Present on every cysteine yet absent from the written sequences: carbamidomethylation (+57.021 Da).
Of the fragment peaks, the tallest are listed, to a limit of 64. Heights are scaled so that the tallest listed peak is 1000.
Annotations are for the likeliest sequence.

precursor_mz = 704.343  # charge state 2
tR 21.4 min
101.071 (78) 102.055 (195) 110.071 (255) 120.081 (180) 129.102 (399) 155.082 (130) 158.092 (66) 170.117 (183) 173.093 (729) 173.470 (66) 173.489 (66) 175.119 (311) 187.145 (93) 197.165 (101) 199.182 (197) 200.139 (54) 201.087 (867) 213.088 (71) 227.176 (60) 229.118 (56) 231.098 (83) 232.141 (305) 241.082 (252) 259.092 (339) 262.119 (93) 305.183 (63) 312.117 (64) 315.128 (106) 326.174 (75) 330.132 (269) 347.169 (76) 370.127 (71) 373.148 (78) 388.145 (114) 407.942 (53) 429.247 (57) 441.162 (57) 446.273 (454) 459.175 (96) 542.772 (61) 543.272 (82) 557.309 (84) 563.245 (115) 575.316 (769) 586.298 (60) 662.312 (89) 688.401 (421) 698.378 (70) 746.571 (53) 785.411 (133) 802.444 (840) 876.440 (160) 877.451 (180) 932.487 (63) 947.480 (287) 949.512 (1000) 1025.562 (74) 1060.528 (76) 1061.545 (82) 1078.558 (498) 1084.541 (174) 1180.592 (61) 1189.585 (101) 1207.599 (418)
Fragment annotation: y1 +R = 175.119; y2 +G = 232.141; y3 +K[+86.0368] = 446.273; y4 +E = 575.316; y5 +I = 688.401; y6 +N = 802.444; y7 +F = 949.512; y8 +E = 1078.558; y9 +E = 1207.599; b2 +AE = 201.087; b3 +E = 330.132; b4 +E = 459.175; y1-NH3 = 158.092; y3-NH3 = 429.247; y4-H2O = 557.309; y6-NH3 = 785.411; y7-NH3 = 932.487; y9-H2O = 1189.585; b3-H2O = 312.117; b4-H2O = 441.162; a2 = 173.093; internal EE-CO = 231.098; internal EE-H2O = 241.082; internal EE = 259.092; internal FN = 262.119; imm. E = 102.055; imm. F = 120.081
Candidate: AEEEFNIEK[+86.0368]GR - 90%
Formula: C60H94N16O23
Calculated monoisotopic mass: 1406.6678 Da
Intensity explained: 68%
Bond coverage: 9 of 10
Order not fixed by the main ion series: A1-E2

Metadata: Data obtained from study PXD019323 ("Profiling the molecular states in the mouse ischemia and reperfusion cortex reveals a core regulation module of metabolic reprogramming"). In terms of species, the sample is from Mus musculus. Protease: trypsin. The spectra come from Q Exactive Plus, and fragmentation was by HCD.